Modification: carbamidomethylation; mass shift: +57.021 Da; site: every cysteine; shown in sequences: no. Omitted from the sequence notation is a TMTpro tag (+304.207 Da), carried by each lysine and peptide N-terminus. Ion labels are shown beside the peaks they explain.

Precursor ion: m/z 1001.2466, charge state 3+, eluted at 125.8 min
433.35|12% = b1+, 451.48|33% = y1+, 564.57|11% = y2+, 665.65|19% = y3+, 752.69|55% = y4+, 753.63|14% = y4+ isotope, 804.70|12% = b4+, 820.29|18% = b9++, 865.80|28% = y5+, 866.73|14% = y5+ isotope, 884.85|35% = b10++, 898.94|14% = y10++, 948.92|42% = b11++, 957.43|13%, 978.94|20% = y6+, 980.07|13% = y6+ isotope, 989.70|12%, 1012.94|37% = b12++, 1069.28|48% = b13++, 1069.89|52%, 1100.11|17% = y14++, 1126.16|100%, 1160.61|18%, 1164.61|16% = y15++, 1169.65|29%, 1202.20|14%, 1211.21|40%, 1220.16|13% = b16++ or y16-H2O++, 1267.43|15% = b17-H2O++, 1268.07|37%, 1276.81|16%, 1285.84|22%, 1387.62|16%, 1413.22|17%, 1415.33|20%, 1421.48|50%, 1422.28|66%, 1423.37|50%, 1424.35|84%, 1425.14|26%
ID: QLEESVSEKEQQLLSTLK
Match confidence: confident, 99%
Chemical formula: C113[13C]21H228N26[15N]6O43
Calculated mass: 3000.7165 Da
Precursor mass error: +0.5 ppm
Bond coverage: 13 of 17
Source protein: Chromosome-associated kinesin KIF4A (KIF4A, O95239)
Organism: Homo sapiens
Neutral mass: 3000.718 Da

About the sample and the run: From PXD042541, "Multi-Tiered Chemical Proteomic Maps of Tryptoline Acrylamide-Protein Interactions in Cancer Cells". Organism(s): Homo sapiens. Experimental condition: strain: Ramos; material: cells. Digestion enzyme: trypsin. Spectra were acquired by CID fragmentation. Fragment tolerance: 0.5 m/z.